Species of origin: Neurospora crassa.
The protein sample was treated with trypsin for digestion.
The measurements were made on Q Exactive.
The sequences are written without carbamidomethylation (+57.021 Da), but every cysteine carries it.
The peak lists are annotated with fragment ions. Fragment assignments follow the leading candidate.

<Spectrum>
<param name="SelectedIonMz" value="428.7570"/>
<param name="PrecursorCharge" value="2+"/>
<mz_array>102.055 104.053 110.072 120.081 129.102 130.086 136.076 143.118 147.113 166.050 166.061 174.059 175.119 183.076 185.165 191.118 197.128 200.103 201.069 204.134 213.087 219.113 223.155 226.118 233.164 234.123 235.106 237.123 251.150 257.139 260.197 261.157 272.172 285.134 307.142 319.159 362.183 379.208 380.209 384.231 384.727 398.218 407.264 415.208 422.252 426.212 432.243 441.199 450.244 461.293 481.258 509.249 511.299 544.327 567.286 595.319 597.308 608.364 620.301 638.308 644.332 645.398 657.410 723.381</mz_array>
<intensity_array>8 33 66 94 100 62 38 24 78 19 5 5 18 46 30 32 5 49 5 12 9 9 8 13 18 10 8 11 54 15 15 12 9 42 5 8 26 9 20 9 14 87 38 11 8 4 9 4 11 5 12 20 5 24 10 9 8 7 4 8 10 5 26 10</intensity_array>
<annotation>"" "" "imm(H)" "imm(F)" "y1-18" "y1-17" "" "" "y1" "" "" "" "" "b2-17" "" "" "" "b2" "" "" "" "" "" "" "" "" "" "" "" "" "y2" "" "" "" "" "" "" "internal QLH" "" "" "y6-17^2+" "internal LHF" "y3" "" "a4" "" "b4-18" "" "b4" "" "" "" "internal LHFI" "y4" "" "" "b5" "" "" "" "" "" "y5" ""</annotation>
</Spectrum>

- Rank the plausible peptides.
  - AQLHFIK | probable

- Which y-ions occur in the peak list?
  y1, y2, y3, y4 and y5.